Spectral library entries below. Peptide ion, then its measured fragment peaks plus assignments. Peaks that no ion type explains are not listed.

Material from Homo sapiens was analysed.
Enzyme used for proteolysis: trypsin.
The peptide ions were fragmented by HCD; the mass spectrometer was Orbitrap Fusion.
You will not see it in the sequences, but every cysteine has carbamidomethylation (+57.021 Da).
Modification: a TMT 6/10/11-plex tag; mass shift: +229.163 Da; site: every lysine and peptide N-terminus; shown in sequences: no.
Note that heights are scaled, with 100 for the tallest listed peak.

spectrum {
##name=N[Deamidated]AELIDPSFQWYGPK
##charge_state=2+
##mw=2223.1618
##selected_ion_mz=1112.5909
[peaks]
120.08 [2] [Imm-F]
159.09 [2] [Imm-W]
230.17 [27] [whole tag]
345.20 [81] [b1+]
376.28 [9] [y1+]
416.23 [7] [b2+]
460.22 [3] [internal-PSFQ]
473.33 [32] [y2+]
517.28 [3] [a3+]
530.35 [51] [y3+]
545.28 [21] [b3+]
630.37 [9] [a4+]
646.30 [2] [internal-PSFQW]
658.36 [22] [b4+]
693.41 [28] [y4+]
743.45 [4] [a5+]
771.45 [20] [b5+]
809.36 [2] [internal-PSFQWY]
868.46 [5] [b6-H2O+]
879.49 [19] [y5+]
886.47 [100] [b6+]
990.53 [3] [y6-NH3+]
1007.55 [7] [y6+]
1052.55 [3] [b8-H2O+]
1070.56 [4] [b8+]
1103.59 [4] [parent-H2O++]
1154.62 [6] [y7+]
1189.63 [2] [a9+]
1217.63 [4] [b9+]
1241.66 [3] [y8+]
1317.69 [2] [a10+]
1320.69 [2] [y9-H2O+]
1321.69 [3] [y9-NH3+]
1338.70 [65] [y9+]
1345.68 [10] [b10+]
1453.73 [13] [y10+]
1503.77 [3] [a11+]
1531.76 [5] [b11+]
1566.82 [4] [y11+]
1679.91 [2] [y12+]
1694.83 [4] [b12+]
1751.84 [3] [b13+]
1862.97 [2] [y14-NH3+]
1879.98 [11] [y14+]
}
Posterior probability: 99%

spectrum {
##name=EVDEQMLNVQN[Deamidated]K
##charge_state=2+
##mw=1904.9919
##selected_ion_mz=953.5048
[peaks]
230.17 [84] [whole tag]
331.22 [12] [a1+]
359.21 [53] [b1+]
376.28 [100] [y1+]
430.29 [7] [a2+]
458.28 [18] [b2+]
491.30 [26] [y2+]
573.31 [85] [b3+]
601.35 [7] [y3-H2O+]
619.36 [44] [y3+]
674.36 [11] [a4+]
702.35 [30] [b4+]
718.43 [22] [y4+]
802.41 [16] [a5+]
830.41 [52] [b5+]
832.47 [47] [y5+]
933.45 [7] [a6+]
944.50 [25] [parent-H2O++]
944.99 [48] [parent-NH3++]
945.56 [21] [y6+]
961.45 [54] [b6+]
1046.54 [11] [a7+]
1074.53 [43] [b7+]
1076.60 [27] [y7+]
1188.58 [37] [b8+]
1204.65 [15] [y8+]
1287.64 [23] [b9+]
1315.68 [7] [y9-H2O+]
1316.68 [7] [y9-H2O+ iso1]
1333.70 [45] [y9+]
1415.70 [17] [b10+]
1448.72 [25] [y10+]
1513.72 [8] [b11-NH3+]
1530.73 [38] [b11+]
1547.80 [22] [y11+]
}
Posterior probability: 99%

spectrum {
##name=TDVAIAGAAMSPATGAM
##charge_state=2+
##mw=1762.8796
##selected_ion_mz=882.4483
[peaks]
104.05 [6] [Imm-M]
141.10 [7] [internal-PA-CO]
150.06 [8] [y1+]
159.08 [8] [internal-TG]
169.10 [20] [internal-PA]
185.09 [6] [internal-SP]
221.10 [9] [y2+]
230.11 [17] [internal-ATG]
230.17 [16] [whole tag]
252.13 [11] [internal-PAT-H2O]
256.13 [8] [internal-SPA]
270.14 [21] [internal-PAT]
327.17 [10] [internal-PATG]
357.17 [6] [internal-SPAT]
379.16 [13] [y4+]
398.20 [17] [internal-PATGA]
446.25 [21] [b2+]
529.24 [10] [y6-H2O+]
545.31 [21] [b3+]
547.25 [39] [y6+]
616.35 [57] [b4+]
634.29 [8] [y7+]
701.44 [6] [a5+]
729.44 [59] [b5+]
800.47 [46] [b6+]
857.49 [42] [b7+]
900.54 [9] [a8+]
928.53 [68] [b8+]
999.57 [100] [b9+]
1102.62 [4] [a10+]
1130.61 [47] [b10+]
1189.65 [8] [a11+]
1199.63 [25] [b11-H2O+]
1217.64 [46] [b11+]
}
Posterior probability: 99%